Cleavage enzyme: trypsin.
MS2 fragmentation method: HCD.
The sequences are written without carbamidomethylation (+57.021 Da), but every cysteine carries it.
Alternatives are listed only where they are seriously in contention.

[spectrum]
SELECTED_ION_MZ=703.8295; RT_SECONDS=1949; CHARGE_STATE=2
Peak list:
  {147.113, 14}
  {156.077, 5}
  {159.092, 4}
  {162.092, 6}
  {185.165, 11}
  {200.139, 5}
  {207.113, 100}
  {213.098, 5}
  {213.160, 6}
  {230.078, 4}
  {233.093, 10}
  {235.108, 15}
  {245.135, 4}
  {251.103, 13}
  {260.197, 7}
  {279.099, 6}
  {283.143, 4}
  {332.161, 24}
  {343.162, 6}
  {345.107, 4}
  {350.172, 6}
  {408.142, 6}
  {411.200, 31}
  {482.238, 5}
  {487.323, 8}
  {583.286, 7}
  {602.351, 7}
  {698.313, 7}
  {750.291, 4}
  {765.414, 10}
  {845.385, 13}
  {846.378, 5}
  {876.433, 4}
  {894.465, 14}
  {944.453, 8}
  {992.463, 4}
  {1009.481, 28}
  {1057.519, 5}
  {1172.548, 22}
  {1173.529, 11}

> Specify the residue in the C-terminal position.
That is lysine (K).

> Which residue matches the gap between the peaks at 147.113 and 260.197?
The gap equals 113.084 and corresponds to leucine or isoleucine (L/I), which has a residue mass of 113.084.

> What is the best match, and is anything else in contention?
SFYDEYDNLIK (almost certain, 99%)

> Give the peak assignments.
y1 at 147.113, y2 at 260.197, y4 at 487.323, y5 at 602.351, y6 at 765.414, y7 at 894.465, y8 at 1009.481, y9 at 1172.548, b2 at 235.108, y8-17 at 992.463, a2 at 207.113, int. DN at 230.078, int. YD-28 at 251.103, int. YD at 279.099, int. DNL at 343.162, int. YDE at 408.142